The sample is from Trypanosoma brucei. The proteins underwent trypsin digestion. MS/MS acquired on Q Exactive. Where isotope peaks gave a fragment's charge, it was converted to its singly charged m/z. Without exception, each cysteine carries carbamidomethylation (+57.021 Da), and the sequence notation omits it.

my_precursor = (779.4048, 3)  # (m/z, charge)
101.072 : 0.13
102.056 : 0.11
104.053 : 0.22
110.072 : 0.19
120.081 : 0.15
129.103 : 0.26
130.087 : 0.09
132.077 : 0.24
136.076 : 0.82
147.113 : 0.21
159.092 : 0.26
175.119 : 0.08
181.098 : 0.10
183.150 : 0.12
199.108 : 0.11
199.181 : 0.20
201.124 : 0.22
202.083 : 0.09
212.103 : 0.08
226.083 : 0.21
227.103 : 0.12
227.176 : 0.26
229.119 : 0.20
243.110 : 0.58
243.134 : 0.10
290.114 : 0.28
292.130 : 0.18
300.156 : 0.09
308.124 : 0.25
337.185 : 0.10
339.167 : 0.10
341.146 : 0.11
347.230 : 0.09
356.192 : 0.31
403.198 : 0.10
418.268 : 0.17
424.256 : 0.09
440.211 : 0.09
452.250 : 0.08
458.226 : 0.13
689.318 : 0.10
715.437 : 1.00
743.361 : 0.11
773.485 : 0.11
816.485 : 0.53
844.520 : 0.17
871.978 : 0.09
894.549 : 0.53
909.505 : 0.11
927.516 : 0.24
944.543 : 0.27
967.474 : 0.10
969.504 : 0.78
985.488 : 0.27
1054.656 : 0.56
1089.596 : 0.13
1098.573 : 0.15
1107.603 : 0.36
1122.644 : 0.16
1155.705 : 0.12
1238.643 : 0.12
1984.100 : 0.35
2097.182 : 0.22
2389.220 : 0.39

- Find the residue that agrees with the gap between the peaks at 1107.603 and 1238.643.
  Difference 131.040, in line with methionine (M) (residue mass 131.040).

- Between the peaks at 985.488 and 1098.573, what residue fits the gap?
  That is a gap of 113.085, so it matches leucine or isoleucine (L/I) (residue mass 113.084).

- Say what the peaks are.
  [(147.113, "y1 +K"), (347.230, "y3 +TV"), (418.268, "y4 +A"), (715.437, "y7 +PTV"), (816.485, "y8 +T"), (944.543, "y9 +Q"), (1107.603, "y10 +Y"), (1238.643, "y11 +M"), (229.119, "b2 +VE"), (458.226, "b5 +GTA"), (743.361, "b8 +VGE"), (985.488, "b10 +LE"), (1098.573, "b11 +L"), (129.103, "y1-H2O"), (130.087, "y1-NH3"), (927.516, "y9-NH3"), (1089.596, "y10-H2O"), (440.211, "b5-H2O"), (967.474, "b10-H2O"), (201.124, "a2"), (300.156, "internal-GEL"), (101.072, "immonium Q"), (102.056, "immonium E"), (104.053, "immonium M"), (136.076, "immonium Y")]

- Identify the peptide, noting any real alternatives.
  VEGTAVGELELMYQTPTVATVK
Estimated probability: 99%

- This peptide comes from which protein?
  Protein kinase A regulatory subunit (Tb11.02.2210, Q385V6), residues 302 to 323.

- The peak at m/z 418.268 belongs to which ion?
  mz=418.268; ion=y4; description=the last 4 residues (ATVK), charge 1+

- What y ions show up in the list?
  y1, y3, y4, y7, y8, y9, y10 and y11.

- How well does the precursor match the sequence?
  The theoretical m/z is 779.4066, which gives an error of -2.4 ppm.